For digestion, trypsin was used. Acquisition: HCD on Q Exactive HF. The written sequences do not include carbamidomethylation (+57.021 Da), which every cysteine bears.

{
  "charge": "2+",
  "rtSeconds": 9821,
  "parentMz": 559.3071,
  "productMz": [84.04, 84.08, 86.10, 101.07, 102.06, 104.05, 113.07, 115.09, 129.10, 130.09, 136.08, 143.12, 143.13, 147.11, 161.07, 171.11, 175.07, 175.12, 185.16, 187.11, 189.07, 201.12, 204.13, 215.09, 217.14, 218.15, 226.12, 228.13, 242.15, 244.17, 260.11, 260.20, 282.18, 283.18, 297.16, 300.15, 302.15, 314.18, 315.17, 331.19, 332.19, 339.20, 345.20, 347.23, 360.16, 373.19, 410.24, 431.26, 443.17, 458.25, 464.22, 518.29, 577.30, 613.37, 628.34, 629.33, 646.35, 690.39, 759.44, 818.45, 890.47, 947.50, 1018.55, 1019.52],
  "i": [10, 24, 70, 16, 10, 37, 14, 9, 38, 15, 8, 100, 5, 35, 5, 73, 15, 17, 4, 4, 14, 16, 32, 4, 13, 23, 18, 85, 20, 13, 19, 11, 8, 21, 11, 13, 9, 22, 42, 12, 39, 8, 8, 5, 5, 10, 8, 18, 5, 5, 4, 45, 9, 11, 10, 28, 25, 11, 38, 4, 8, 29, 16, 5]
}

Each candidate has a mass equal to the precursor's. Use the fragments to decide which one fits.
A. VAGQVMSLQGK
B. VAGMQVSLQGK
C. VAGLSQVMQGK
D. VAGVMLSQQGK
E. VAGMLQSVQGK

Choose E, VAGMLQSVQGK. How many b and y ions does each candidate match? 8 for A, 9 for B, 8 for C, 9 for D and 12 for E.

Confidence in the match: 0.99
Ion assignments: 147.11 y1 | 204.13 y2 | 332.19 y3 | 431.26 y4 | 518.29 y5 | 646.35 y6 | 759.44 y7 | 890.47 y8 | 947.50 y9 | 1018.55 y10 | 171.11 b2 | 228.13 b3 | 129.10 y1-H2O | 130.09 y1-NH3 | 187.11 y2-NH3 | 314.18 y3-H2O | 315.17 y3-NH3 | 628.34 y6-H2O | 629.33 y6-NH3 | 143.12 a2 | 161.07 int(GM-CO) | 189.07 int(GM) | 242.15 int(LQ) | 260.11 int(AGM) | 302.15 int(GML) | 373.19 int(MLQ) | 84.04 immonium Q-NH3 | 84.08 immonium K-NH3 | 86.10 immonium L/I | 101.07 immonium Q | 104.05 immonium M